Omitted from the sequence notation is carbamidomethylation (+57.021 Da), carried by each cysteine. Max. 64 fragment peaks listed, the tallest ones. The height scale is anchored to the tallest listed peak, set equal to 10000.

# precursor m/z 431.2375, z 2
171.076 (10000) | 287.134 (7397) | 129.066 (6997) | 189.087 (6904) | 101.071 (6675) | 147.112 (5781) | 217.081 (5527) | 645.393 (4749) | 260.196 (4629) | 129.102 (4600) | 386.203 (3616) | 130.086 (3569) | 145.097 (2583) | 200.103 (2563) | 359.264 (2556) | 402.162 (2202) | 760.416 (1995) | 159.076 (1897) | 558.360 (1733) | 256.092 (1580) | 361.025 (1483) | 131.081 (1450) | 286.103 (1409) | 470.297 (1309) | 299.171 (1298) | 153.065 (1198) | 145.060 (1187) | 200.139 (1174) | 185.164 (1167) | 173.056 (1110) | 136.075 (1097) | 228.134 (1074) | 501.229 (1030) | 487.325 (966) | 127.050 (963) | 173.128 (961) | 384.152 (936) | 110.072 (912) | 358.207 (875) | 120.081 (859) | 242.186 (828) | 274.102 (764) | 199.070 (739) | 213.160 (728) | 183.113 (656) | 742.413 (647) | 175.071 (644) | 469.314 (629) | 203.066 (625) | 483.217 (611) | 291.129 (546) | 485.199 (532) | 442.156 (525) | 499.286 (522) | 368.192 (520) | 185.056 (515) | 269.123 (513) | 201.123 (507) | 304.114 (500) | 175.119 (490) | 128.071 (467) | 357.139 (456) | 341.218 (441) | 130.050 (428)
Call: TDSAQVLK
ID confidence: very high
Modifications: none
Theoretical neutral mass: 860.4603 Da
Share of listed intensity explained: 60%
Precursor neutral mass: 860.460 Da
Peptide ends: one end was not made by the enzyme
Fragment assignments: imm Q (101.07); y1-H2O (129.10); y1-NH3 (130.09); y1 (147.11); a2 (189.09); b2-H2O (199.07); b2 (217.08); y2-H2O (242.19); int. DSA-H2O (256.09); y2 (260.20); int. SAQ-H2O (269.12); int. DSA (274.10); b3-H2O (286.10); int. SAQ (287.13); int. AQV (299.17); b3 (304.11); int. QVL (341.22); b4-H2O (357.14); y3 (359.26); int. SAQV (386.20); int. DSAQ (402.16); y4-H2O (469.31); y4-NH3 (470.30); b5-H2O (485.20); y4 (487.33); y5 (558.36); y6 (645.39); y7-H2O (742.41); y7 (760.42)

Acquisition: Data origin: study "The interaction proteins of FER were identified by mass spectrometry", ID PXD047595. In terms of species, the sample is from Arabidopsis thaliana. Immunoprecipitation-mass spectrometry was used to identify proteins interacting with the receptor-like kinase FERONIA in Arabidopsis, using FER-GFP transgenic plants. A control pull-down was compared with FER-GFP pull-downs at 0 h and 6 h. The sample: genotype: FER-GFP transgenic; treatment: FER-GFP pull-down. Protein digestion was performed with trypsin. Spectra from Q Exactive Plus, fragmentation method HCD.